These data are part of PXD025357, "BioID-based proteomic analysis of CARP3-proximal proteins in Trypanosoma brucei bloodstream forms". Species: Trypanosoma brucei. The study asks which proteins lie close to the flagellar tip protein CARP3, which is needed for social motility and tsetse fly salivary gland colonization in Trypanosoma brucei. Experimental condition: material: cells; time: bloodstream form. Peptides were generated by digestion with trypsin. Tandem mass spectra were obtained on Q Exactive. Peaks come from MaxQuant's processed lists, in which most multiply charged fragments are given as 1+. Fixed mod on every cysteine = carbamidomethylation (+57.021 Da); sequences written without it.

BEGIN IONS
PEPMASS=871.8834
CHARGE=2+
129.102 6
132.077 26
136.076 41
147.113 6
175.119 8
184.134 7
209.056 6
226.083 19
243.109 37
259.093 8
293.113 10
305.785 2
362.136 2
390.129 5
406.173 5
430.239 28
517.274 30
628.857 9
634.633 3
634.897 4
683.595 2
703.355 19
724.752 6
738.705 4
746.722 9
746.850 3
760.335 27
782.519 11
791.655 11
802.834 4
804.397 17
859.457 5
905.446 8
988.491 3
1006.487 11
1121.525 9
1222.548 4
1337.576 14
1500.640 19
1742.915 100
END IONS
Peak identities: 175.12: y1+, 430.24: y4+, 517.27: y5+, 703.36: y6+, 804.40: y7+, 905.45: y8+, 1006.49: y9+, 1121.53: y10+, 1222.55: y11+, 1337.58: y12+, 1500.64: y13+, 243.11: b2+, 406.17: b3+, 988.49: y9-H2O+, 226.08: b2-NH3+, 136.08: immonium Y
Putative IDs:
#1 NQYDTDTTTWSPTGR - 0.99
Modified residues: none
Formula: C73H107N21O29
Error: -1.2 ppm
Explained intensity: 50%
Bond coverage: 11 of 14
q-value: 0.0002
Measured neutral mass: 1741.752 Da